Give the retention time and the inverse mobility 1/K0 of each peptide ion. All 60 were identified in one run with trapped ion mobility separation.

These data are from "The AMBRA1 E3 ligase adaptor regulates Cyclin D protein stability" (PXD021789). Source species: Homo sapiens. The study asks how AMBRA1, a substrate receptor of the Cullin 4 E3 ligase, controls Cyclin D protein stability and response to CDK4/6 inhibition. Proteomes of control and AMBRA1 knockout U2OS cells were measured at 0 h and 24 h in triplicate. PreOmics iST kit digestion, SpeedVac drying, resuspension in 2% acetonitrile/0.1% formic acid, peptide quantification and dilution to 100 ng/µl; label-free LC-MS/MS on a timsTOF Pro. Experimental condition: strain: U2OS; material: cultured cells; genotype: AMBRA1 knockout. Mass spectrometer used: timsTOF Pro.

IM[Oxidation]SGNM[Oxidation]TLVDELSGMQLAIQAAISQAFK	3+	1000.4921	47.0	1.191
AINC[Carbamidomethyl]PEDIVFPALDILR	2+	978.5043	36.8	1.179
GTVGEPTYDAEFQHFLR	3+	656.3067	23.3	0.907
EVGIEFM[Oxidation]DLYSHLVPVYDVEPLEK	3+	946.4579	35.0	1.029
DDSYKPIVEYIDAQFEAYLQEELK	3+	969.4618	42.9	1.026
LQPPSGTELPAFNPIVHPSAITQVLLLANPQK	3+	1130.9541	38.0	1.169
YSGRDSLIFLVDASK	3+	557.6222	24.2	0.860
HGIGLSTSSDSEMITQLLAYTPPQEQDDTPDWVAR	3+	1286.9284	33.7	1.179
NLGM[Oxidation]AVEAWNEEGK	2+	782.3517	17.9	1.029
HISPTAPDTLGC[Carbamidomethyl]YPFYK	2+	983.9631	21.1	1.180
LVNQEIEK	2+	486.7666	6.3	0.863
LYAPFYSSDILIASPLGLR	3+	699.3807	36.3	1.001
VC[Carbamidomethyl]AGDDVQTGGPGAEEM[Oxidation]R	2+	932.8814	8.2	1.095
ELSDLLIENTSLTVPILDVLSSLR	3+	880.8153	47.0	1.015
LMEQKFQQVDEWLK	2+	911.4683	26.5	1.138
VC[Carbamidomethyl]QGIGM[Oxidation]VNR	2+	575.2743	7.1	0.890
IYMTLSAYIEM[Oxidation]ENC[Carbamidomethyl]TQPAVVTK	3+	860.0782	32.6	0.990
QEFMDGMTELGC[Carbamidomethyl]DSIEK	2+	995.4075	22.7	1.181
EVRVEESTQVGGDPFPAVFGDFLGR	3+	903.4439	33.8	1.011
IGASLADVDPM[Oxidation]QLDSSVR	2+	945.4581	22.2	1.139
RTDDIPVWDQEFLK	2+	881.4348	24.3	1.101
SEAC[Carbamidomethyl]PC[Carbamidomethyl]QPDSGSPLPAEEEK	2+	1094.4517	12.5	1.176
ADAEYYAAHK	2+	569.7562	4.3	0.908
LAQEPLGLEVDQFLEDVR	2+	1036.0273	36.1	1.216
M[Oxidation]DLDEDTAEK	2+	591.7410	4.3	0.883
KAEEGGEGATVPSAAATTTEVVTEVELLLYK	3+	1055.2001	40.3	1.100
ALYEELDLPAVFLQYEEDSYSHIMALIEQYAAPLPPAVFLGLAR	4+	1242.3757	47.1	1.084
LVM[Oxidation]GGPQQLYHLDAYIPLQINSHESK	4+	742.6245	27.5	1.006
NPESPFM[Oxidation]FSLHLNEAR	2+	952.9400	24.3	1.184
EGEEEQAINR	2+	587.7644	4.0	0.877
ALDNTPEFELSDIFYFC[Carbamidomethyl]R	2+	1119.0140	36.3	1.230
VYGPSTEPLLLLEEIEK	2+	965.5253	35.9	1.176
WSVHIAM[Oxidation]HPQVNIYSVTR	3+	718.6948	20.9	1.009
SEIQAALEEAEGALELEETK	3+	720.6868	40.7	0.955
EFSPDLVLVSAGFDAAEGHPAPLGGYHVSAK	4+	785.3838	30.8	1.013
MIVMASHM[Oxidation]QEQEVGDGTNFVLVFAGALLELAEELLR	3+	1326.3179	47.3	1.218
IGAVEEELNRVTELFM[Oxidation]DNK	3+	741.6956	32.0	0.907
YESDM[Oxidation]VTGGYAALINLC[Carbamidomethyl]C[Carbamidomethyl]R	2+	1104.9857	25.6	1.218
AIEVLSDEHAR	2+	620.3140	10.5	0.943
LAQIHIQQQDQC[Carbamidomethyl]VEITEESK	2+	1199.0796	17.6	1.267
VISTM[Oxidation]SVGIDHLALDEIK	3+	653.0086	23.6	0.964
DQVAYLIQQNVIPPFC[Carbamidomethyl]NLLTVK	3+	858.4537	38.3	0.996
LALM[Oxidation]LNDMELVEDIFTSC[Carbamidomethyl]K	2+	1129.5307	39.4	1.257
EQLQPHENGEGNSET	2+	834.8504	5.1	1.020
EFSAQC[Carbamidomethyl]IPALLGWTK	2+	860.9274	32.9	1.087
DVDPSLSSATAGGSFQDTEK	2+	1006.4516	16.9	1.177
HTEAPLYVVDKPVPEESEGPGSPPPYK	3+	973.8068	18.8	1.032
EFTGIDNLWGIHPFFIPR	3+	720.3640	36.4	0.940
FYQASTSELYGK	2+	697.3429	14.9	0.979
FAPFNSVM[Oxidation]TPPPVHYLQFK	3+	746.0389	27.4	0.917
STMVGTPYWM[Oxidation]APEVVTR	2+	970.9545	23.7	1.170
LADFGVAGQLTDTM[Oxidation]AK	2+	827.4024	20.4	1.077
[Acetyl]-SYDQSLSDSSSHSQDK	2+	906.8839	6.8	1.077
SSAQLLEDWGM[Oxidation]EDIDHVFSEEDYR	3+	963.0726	30.9	1.042
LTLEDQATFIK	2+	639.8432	20.5	0.962
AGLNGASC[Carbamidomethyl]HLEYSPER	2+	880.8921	25.9	1.103
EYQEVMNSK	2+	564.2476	6.4	0.876
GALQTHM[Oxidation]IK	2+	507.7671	6.6	0.857
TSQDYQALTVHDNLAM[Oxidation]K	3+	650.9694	14.9	0.915
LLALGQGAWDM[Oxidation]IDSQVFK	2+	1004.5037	31.6	1.190